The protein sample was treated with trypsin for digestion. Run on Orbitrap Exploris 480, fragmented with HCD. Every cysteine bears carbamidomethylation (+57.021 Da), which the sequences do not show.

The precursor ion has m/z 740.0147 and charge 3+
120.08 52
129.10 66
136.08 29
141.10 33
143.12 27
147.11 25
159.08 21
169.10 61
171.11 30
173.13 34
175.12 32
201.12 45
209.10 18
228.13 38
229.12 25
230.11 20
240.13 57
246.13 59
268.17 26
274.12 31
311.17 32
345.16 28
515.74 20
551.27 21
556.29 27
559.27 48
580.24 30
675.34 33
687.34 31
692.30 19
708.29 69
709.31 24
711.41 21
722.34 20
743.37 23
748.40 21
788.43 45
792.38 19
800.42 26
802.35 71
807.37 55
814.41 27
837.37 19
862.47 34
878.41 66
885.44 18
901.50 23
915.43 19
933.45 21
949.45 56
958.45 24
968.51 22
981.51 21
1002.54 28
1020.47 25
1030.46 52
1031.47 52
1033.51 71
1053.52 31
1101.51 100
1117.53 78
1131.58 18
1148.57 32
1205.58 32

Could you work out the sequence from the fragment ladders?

The precursor appears at m/z 740.0147 with charge 3+; its neutral mass is 2217.022 Da.

y fragments, read from the C-terminus, starting with one water and one proton (19.018):
y1 175.12: +156.10 = R
y 580.24: +405.12 = a gap that this step does not resolve
y 708.29: +128.05 = Q
y 807.37: +99.08 = V
y 878.41: +71.04 = A
y 949.45: +71.04 = A
y 1020.47: +71.02 = A
y 1117.53: +97.06 = P
How far from the last y ion to MH+? 1100.50 = a gap that this step does not resolve

Series: b; read from: N-terminus; start: a proton (1.007):
b2 209.10: +208.09 = maybe A + H; order not shown
b 556.29: +347.19 = a gap that this step does not resolve
b 687.34: +131.05 = M
b 802.35: +115.01 = D
b 915.43: +113.08 = L/I
b 1030.46: +115.03 = D
b 1101.51: +71.05 = A

What the steps support is [gap 208.09][gap 347.19]MDLDAPAAAVQ[gap 405.12]R; they leave the rest open. Read L as L or I.

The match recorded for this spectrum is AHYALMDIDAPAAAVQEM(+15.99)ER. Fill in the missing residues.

AH weighs 208.096, for the gap of 208.09.
YAL weighs 347.185, for the gap of 347.19.
EM(+15.99)E weighs 405.121, for the gap of 405.12.
Its calculated mass is 2217.019 Da, and the precursor gives 2217.022.

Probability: 0.99
Fragment ions: b10 = 1101.51; y10 = 1117.53; b7 = 802.35; y5 = 708.29; y7 = 878.41; internal APA = 240.13; y8 = 949.45; y6 = 807.37; b9 13C = 1031.47; b9 = 1030.46; y10(2+) = 559.27; internal APAA = 311.17; y1 = 175.12; b6 = 687.34; y10-CH4SO = 1053.52; y4 = 580.24; imm Y = 136.08; b5 = 556.29; y7-CH4SO = 814.41; y9 = 1020.47; y6-CH4SO = 743.37; b9(2+) = 515.74; b8 = 915.43; b2 = 209.10; y8-CH4SO = 885.44